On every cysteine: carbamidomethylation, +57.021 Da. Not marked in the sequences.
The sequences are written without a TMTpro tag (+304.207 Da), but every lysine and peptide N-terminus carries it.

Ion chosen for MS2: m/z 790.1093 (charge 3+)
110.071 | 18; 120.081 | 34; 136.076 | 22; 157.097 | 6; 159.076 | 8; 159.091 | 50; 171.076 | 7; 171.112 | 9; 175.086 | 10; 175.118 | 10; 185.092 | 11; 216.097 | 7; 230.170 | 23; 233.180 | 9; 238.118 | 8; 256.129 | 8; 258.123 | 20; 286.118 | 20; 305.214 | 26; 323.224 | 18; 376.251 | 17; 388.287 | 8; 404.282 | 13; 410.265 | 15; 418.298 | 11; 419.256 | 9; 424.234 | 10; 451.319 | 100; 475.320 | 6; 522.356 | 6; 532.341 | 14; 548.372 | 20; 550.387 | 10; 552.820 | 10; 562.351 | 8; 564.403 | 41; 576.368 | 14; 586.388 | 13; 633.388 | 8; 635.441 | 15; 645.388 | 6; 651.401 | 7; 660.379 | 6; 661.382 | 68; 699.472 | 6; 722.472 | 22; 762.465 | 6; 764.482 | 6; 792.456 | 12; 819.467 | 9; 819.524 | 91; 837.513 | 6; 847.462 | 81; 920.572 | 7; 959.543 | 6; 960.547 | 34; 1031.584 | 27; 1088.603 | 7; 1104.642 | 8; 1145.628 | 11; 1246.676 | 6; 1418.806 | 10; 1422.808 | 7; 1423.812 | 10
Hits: not identified
Measured neutral mass: 2367.306 Da

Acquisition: The specimen is from Homo sapiens. The digestion used trypsin. The fragmentation method was HCD, and the measurements were made on Orbitrap Exploris 480.